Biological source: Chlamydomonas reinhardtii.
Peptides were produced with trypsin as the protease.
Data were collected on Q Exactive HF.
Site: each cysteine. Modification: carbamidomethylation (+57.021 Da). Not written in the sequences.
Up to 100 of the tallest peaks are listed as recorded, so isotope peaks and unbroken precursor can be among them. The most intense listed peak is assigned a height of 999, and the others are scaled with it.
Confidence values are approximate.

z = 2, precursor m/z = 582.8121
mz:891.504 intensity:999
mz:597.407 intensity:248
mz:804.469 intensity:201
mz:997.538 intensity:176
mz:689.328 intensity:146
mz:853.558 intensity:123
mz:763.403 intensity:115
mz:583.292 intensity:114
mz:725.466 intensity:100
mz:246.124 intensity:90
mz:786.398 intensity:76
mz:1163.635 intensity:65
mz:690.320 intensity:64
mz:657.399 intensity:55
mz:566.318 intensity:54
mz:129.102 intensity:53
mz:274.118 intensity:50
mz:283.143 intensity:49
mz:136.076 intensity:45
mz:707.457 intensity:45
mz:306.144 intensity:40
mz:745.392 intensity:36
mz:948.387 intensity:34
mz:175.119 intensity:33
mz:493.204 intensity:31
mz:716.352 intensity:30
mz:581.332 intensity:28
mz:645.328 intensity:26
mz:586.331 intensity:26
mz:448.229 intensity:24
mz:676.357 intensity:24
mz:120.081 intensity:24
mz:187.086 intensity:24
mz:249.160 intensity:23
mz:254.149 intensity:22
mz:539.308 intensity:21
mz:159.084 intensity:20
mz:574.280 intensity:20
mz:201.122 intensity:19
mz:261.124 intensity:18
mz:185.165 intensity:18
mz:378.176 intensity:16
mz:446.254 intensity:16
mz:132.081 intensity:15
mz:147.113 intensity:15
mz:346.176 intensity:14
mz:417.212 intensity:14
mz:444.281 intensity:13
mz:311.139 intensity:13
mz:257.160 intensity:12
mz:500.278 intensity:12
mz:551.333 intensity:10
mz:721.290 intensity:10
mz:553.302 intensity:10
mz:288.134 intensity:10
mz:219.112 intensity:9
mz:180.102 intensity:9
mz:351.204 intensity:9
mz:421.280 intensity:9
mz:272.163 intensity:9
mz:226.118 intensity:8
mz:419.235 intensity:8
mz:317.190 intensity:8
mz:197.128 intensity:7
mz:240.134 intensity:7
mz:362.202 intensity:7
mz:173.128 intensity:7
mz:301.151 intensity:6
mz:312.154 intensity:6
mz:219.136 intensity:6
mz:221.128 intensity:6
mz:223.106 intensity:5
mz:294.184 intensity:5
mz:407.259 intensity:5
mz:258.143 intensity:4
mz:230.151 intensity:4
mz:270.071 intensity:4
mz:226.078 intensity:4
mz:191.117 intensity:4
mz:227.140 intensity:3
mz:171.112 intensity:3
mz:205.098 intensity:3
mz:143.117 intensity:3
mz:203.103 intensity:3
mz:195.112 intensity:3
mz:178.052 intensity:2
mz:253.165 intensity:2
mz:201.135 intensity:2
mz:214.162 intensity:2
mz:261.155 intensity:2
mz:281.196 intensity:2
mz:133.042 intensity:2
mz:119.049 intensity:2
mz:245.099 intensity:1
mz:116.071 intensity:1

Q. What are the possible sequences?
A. SWSFGRPVTK
ID confidence: 0.99

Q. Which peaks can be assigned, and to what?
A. y8 891.504, y7 804.469, a2 246.124, y6 657.399, y1-H2O 129.102, b2 274.118, internal SFGR 448.229, F immonium 120.081, internal VT 201.122, y8(2+) 446.254, y1 147.113, y4 444.281, internal PV 197.128, internal VT-CO 173.128, y2-H2O 230.151, internal FG 205.098

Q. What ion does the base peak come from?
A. The signal at m/z 891.504 corresponds to y8, namely the last 8 residues (SFGRPVTK), charge 1+.

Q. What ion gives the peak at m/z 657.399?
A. At m/z 657.399: y6, corresponding to the last 6 residues (GRPVTK), charge 1+.

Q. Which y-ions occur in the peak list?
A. y1, y4, y6, y7 and y8.